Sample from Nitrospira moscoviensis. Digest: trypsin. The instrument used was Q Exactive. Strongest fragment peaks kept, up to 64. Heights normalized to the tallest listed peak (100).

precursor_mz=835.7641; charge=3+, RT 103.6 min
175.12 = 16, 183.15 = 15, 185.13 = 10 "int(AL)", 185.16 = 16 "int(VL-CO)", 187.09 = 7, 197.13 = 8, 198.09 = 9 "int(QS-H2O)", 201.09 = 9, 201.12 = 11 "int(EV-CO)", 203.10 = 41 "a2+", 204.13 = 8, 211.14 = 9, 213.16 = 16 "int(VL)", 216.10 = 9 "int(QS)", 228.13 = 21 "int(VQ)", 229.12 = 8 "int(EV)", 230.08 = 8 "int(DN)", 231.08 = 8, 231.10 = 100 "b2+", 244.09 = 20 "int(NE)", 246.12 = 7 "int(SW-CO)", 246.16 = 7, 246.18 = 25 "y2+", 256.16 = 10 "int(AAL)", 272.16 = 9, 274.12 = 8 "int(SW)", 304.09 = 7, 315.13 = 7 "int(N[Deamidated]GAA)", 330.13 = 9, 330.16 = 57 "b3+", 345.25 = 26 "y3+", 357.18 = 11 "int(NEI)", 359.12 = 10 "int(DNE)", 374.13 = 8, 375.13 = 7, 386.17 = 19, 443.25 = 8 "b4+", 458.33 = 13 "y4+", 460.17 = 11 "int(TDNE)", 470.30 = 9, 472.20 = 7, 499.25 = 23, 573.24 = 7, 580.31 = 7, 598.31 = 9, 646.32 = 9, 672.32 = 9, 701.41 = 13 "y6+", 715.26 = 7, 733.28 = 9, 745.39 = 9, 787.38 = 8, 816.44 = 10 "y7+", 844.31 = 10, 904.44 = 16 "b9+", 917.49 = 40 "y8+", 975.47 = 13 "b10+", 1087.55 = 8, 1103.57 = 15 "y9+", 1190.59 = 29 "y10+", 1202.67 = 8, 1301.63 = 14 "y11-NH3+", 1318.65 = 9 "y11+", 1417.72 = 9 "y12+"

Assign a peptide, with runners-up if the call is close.
* TEVLFN[Deamidated]GAAALVQSWTDNEIVVK, probability 95%